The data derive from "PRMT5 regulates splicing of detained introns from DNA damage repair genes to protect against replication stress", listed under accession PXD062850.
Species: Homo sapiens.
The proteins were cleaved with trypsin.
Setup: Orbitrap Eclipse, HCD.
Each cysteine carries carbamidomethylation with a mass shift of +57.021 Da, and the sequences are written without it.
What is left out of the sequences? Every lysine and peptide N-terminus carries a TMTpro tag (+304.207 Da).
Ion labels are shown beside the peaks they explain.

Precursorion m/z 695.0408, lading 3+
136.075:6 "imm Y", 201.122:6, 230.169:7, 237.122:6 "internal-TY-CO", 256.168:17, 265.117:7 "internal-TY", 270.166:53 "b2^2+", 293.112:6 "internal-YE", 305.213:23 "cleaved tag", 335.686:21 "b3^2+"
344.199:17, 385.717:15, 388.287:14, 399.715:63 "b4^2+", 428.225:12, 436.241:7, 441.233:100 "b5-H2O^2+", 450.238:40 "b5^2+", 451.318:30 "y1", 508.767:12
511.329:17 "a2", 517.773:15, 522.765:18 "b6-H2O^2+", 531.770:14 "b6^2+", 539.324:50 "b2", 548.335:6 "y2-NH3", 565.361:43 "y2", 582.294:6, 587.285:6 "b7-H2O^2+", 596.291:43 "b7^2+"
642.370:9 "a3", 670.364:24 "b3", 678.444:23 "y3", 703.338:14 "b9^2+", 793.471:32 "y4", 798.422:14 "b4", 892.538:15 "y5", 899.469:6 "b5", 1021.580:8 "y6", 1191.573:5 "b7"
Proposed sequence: PHMQTYEVDLNK (confidence 99%)
Mods: only the fixed ones; Elemental formula: C80[13C]14H149N19[15N]4O27S; Calculated mass: 2082.1065 Da; Precursor mass error: -2.8 ppm; Protein match: Succinate dehydrogenase [ubiquinone] iron-sulfur subunit, mitochondrial (SDHB, P21912); Organism: Homo sapiens